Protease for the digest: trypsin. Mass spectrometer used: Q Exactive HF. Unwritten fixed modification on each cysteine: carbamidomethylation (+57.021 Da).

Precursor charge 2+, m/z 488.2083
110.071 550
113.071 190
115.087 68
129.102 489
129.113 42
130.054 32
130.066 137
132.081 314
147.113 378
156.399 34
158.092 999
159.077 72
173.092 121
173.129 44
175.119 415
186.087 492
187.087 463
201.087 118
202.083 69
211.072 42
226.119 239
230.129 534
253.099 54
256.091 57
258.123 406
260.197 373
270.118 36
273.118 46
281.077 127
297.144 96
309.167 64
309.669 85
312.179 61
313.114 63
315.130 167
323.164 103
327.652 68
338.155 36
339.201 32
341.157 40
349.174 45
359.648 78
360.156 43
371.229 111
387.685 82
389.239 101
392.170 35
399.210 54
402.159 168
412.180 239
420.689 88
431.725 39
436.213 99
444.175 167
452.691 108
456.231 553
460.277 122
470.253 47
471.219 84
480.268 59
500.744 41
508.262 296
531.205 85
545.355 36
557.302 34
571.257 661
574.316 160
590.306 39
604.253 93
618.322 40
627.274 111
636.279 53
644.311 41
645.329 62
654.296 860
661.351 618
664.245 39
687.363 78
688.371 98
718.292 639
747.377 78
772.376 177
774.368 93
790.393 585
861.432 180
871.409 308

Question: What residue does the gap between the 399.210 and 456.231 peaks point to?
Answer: A difference of 57.021 is observed; it matches glycine (G), residue mass 57.021.

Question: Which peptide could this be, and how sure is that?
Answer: AWM[Oxidation]DGSHR 99%

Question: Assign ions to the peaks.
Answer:
H immonium: 110.071
R immonium: 129.113
y1-17: 158.092
y1: 175.119
a2: 230.129
b2: 258.123
y2: 312.179
y6-64^2: 327.652
y6^2: 359.648
y3: 399.210
y7-64^2: 420.689
y7-17^2: 444.175
y7^2: 452.691
y4: 456.231
y5: 571.257
y6-64: 654.296
b6: 664.245
y6: 718.292

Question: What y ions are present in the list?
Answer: y1, y2, y3, y4, y5, y6 and y7.

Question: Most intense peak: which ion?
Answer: The identity of the m/z 158.092 peak is y1-17: the last residue (R), charge 1+ after loss of ammonia.

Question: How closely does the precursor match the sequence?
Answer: A theoretical m/z of 488.2087 puts the error at -0.8 ppm.